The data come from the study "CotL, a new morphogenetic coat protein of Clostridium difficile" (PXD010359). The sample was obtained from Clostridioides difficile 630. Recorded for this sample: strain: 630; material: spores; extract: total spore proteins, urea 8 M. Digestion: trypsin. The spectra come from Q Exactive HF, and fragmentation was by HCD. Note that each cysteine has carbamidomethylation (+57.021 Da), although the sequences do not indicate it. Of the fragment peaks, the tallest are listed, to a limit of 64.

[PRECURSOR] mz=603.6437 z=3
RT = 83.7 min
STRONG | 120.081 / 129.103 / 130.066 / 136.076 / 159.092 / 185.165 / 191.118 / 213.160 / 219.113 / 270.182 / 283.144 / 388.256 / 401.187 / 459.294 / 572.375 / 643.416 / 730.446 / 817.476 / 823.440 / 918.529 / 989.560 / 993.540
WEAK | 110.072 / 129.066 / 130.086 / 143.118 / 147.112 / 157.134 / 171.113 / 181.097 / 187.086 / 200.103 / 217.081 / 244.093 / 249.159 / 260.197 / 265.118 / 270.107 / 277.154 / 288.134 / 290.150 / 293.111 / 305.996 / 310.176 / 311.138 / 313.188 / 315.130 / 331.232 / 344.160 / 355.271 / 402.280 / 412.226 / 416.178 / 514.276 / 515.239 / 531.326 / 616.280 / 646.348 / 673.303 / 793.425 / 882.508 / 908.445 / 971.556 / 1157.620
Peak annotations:
| m/z | ion |
|---|---|
| 147.112 | y1 |
| 260.197 | y2 |
| 331.232 | y3 |
| 388.256 | y4 |
| 459.294 | y5 |
| 572.375 | y6 |
| 643.416 | y7 |
| 730.446 | y8 |
| 817.476 | y9 |
| 918.529 | y10 |
| 989.560 | y11 |
| 219.113 | b2 |
| 290.150 | b3 |
| 129.103 | y1-H2O |
| 130.086 | y1-NH3 |
| 971.556 | y11-H2O |
| 1157.620 | y12-H2O |
| 616.280 | b7-H2O |
| 191.118 | a2 |
| 129.066 | internal AG |
| 200.103 | internal AGA |
| 217.081 | internal DT |
| 244.093 | internal GAD |
| 288.134 | internal TW |
| 313.188 | internal ALAG |
| 315.130 | internal AGAD |
| 120.081 | imm F |
| 159.092 | imm W |
Plausible peptides:
1) AFAGADTWATSSALAGALK	0.99
Modifications: none
Elemental formula: C81H125N21O26
Explained intensity: 60%
Protein: Electron transfer flavoprotein small subunit (etfB3, Q18AQ6)
Position in protein: 88-106
Organism: Clostridioides difficile
Precursor neutral mass: 1807.909 Da